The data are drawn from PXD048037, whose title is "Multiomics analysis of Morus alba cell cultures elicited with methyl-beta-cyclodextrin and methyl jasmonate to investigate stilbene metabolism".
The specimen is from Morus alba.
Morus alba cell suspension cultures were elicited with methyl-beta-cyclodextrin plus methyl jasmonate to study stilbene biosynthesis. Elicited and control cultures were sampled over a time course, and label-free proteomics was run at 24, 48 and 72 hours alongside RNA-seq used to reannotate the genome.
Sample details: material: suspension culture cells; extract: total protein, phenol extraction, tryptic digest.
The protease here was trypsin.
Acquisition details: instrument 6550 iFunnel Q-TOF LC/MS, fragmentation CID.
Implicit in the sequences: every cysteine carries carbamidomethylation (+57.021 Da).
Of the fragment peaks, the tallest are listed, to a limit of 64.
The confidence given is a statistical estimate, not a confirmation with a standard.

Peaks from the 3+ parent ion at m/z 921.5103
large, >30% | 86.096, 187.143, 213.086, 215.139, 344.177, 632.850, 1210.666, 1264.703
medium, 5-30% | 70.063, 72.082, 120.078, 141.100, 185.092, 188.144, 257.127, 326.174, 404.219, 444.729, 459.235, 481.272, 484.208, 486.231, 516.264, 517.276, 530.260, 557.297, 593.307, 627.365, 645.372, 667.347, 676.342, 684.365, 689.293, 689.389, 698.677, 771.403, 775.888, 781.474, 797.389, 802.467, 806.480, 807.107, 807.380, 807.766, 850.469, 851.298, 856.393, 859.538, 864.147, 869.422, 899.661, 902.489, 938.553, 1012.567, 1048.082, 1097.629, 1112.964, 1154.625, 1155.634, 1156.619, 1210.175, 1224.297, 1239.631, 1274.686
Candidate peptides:
- TLEPEVAFLNASLIPDVFPVLAAAHK | 60%
- none of these | 40%
Assigned peaks: 806.480 = y8; 1264.703 = y12; 632.850 = y12^2+; 689.389 = y13^2+; 938.553 = y18^2+; 1210.175 = y23^2+; 807.107 = y23^3+; 1274.686 = y24^2+; 215.139 = b2; 344.177 = b3; 326.174 = b3-H2O; 869.422 = b8-H2O; 187.143 = a2; 185.092 = internal-PD-CO; 213.086 = internal-PD; 70.063 = Imm-P; 72.082 = Imm-V; 86.096 = Imm-L/I; 120.078 = Imm-F